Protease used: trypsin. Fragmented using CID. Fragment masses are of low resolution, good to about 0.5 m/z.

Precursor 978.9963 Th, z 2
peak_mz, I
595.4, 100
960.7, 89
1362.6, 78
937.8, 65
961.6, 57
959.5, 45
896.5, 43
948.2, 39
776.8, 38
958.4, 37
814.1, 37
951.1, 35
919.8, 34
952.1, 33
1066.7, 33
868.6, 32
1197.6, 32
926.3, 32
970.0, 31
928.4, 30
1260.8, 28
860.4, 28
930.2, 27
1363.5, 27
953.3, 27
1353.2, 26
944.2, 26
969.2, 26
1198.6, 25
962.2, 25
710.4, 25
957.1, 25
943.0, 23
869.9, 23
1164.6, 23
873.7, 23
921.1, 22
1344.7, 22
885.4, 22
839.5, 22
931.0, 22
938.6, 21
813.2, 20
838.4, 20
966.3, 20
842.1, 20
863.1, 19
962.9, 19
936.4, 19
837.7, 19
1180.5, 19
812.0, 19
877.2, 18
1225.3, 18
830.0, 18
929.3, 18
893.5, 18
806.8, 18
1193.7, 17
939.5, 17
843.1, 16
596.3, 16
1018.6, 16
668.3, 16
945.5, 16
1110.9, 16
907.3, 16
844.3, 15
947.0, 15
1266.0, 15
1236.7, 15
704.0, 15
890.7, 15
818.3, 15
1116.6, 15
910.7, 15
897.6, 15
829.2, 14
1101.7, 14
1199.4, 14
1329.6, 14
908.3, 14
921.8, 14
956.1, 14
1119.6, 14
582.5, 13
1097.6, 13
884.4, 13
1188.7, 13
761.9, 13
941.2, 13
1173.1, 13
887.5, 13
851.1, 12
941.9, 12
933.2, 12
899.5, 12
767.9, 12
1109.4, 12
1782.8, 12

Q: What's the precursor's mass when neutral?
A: The calculation (m/z − 1.00728) × 2 returns 1955.978 Da.

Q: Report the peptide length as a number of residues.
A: 17 residues.

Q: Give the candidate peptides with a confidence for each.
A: LQELGSMTQMQDPPLLR
Reliability: 99%

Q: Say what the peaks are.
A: y5 = 595.4, y6 = 710.4, y7 = 838.4, y9 = 1097.6, y11 = 1329.6, b8 = 860.4, b10 = 1119.6, b12 = 1362.6, b16 = 1782.8, prec-H2O++ = 970.0, y5 13C = 596.3, b12 13C = 1363.5

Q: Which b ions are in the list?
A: b8, b10, b12 and b16.

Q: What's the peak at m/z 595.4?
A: m/z 595.4 is assigned as y5, that is, the last 5 residues (PPLLR), charge 1+.

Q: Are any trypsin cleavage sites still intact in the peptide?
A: Missed cleavages: none.

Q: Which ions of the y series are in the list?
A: y5, y6, y7, y9 and y11.